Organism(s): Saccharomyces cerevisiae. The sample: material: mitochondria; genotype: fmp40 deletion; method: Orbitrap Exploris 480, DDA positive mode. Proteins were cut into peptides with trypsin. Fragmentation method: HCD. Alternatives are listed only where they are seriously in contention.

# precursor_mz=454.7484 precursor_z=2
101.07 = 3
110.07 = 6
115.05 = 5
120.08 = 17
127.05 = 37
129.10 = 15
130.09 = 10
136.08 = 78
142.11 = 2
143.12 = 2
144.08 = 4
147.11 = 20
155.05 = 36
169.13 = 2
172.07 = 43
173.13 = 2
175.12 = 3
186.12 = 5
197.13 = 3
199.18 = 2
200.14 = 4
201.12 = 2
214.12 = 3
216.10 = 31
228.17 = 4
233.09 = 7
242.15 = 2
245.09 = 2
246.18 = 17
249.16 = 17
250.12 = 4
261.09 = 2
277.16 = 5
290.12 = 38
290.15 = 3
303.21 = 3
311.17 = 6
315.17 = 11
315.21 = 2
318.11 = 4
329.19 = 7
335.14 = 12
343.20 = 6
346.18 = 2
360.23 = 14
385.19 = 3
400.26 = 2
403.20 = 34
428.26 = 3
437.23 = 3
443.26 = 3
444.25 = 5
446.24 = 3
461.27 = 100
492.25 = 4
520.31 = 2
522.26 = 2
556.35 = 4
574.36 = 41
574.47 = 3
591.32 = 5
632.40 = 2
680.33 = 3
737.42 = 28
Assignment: GNYITNVK
Posterior probability: 99%
Could also be: none close
Modified residues: none | Chemical formula: C40H65N11O13 | Calculated monoisotopic mass: 907.4763 Da | Precursor error: +6.5 ppm | Intensity explained: 71% | Bonds covered: 6 of 7 | Measured neutral mass: 907.482 Da
Fragment annotation:
129.10: y1-H2O
130.09: y1-NH3
136.08: Imm-Y
144.08: a2
147.11: y1
155.05: b2-NH3
172.07: b2
186.12: int. NV-CO
214.12: int. NV
216.10: int. TN
228.17: y2-H2O
246.18: y2
249.16: int. YI-CO
277.16: int. YI
311.17: int. ITN-H2O
315.17: int. TNV
318.11: b3-NH3
329.19: int. ITN
335.14: b3
343.20: y3-NH3
360.23: y3
428.26: int. ITNV
443.26: y4-H2O
444.25: y4-NH3
446.24: prec-NH3++
461.27: y4
492.25: int. NYIT
556.35: y5-H2O
574.36: y5
737.42: y6